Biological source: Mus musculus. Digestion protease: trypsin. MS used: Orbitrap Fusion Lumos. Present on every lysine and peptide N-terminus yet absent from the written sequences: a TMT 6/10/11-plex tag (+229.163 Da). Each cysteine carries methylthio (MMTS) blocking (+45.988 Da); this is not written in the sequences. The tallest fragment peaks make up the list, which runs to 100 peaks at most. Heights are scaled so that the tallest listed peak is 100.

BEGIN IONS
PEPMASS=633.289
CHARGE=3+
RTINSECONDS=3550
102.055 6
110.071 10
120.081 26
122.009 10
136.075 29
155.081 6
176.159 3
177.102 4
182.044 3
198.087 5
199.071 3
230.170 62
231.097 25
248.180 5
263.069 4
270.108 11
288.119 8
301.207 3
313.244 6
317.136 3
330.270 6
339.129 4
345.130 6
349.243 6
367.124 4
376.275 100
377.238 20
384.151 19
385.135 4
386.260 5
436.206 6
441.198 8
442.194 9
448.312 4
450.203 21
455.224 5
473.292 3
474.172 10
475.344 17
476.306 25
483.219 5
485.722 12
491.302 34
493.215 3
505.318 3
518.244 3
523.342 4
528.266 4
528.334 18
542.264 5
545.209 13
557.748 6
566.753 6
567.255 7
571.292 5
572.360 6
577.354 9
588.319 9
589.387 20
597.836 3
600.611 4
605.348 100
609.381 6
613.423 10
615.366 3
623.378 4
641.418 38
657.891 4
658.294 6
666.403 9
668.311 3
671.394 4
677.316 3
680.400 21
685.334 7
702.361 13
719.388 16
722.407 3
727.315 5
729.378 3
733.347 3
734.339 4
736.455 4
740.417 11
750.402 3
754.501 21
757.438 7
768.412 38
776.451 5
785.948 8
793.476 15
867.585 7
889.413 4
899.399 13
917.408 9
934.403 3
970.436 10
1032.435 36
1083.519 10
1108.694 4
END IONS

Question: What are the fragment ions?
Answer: 376.28 -> y1 +K, 491.30 -> y2 +D, 719.39 -> y4 +NN, 377.24 -> b1 +F, 476.31 -> b2 +V, 605.35 -> b3 +E, 768.41 -> b4 +Y, 917.41 -> b5 +C, 1032.44 -> b6 +D, 473.29 -> y2-H2O, 588.32 -> y3-NH3, 702.36 -> y4-NH3, 750.40 -> b4-H2O, 899.40 -> b5-H2O, 349.24 -> a1, 448.31 -> a2, 577.35 -> a3, 740.42 -> a4, 889.41 -> a5, 263.07 -> int DM(+15.99), 102.06 -> imm E, 120.08 -> imm F, 136.08 -> imm Y, 230.17 -> cleaved tag

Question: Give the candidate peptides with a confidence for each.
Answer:
#1 FVEYCDM(+15.99)NNDK | 0.99

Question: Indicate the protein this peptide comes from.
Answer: SPARC-related modular calcium-binding protein 2 (Smoc2, Q8CD91), residues 392 to 402.

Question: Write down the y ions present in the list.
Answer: y1, y2 and y4.

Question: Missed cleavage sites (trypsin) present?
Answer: It has none.